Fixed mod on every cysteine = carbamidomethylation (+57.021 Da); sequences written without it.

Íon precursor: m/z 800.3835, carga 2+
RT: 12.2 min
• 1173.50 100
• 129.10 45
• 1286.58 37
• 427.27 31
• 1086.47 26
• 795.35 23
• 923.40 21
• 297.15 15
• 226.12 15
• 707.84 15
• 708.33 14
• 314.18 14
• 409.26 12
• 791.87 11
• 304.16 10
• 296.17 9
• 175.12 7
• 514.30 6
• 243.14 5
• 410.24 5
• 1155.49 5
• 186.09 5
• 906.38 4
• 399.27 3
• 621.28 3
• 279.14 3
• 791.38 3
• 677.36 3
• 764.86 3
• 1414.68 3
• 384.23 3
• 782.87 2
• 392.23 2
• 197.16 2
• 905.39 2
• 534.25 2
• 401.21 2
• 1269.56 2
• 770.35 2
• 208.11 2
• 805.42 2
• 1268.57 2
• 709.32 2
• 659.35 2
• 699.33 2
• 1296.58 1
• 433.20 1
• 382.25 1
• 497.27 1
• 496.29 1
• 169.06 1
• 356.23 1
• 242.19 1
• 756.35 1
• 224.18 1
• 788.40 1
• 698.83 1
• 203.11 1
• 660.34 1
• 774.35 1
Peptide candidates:
  ANKISYQSSSTEER (99%)
Elemental formula: C65H106N20O27
Monoisotopic mass: 1598.7536 Da
Error: -0.7 ppm
Intensity explained: 80%
From protein: Semenogelin-1 (SEMG1, P04279)
Stretches of unproven order: none
Labelled peaks:
y(1): 175.12
y(2): 304.16
y(3): 433.20
y(4): 534.25
y(5): 621.28
y(7): 795.35
y(8): 923.40
y(9): 1086.47
y(10): 1173.50
y(11): 1286.58
y(12): 1414.68
y(12) 2+: 707.84
y(13) 2+: 764.86
b(2): 186.09
b(3): 314.18
b(4): 427.27
b(5): 514.30
b(6): 677.36
b(7): 805.42
y(8)-H2O: 905.39
y(8)-NH3: 906.38
y(10)-H2O: 1155.49
y(11)-H2O: 1268.57
y(11)-NH3: 1269.56
y(12)-H2O 2+: 698.83
y(12)-NH3 2+: 699.33
y(13)-NH3 2+: 756.35
b(2)-NH3: 169.06
b(3)-H2O: 296.17
b(3)-NH3: 297.15
b(4)-H2O: 409.26
b(4)-NH3: 410.24
b(5)-H2O: 496.29
b(5)-NH3: 497.27
b(6)-H2O: 659.35
b(6)-NH3: 660.34
b(7)-NH3: 788.40
a(4): 399.27
prec-H2O 2+: 791.38
prec-NH3 2+: 791.87
KI internal: 242.19
NK internal: 243.14
NKI internal: 356.23

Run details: Species sampled: Homo sapiens. Experimental condition: material: sperm; extract: acid-extracted protamines, gel bands of protamine 1 and 2. Digestion protease: trypsin. Tandem mass spectra were obtained on Orbitrap Fusion Lumos.